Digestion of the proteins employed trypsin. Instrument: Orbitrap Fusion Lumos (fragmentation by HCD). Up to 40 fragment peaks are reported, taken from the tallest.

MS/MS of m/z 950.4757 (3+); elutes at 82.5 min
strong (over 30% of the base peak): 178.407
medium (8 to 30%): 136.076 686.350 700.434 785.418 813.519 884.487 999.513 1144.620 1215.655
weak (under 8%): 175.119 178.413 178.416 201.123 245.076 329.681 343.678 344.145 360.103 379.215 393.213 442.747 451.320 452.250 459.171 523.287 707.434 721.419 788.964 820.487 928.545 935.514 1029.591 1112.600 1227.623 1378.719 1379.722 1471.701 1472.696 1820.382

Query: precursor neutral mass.
2848.405 Da, the result of (m/z minus 1.00728) times 3.

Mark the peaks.
y1 = 175.119 | y6 = 700.434 | y7 = 813.519 | y8 = 928.545 | y9 = 1029.591 | y10 = 1144.620 | y11 = 1215.655 | y12 = 1378.719 | b1 = 452.250 | b2 = 523.287 | b3 = 686.350 | b4 = 785.418 | b5 = 884.487 | b6 = 999.513 | b7 = 1112.600 | b8 = 1227.623 | b10 = 1471.701 | b4-CH4SO = 721.419 | b5-CH4SO = 820.487 | b6-CH4SO = 935.514 | int(DE) = 245.076 | int(DLD) = 344.145 | int(DDE) = 360.103 | int(DLDD) = 459.171 | immonium Y = 136.076 | y12 isotope = 1379.722 | b10 isotope = 1472.696

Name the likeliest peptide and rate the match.
#1 [TMTpro]-M[Oxidation]AYVVDLDDEYADTDIPTTLIR (prob. 99%)

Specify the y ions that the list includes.
y1, y6, y7, y8, y9, y10, y11 and y12.

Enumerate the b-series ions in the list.
b1, b2, b3, b4, b5, b6, b7, b8 and b10.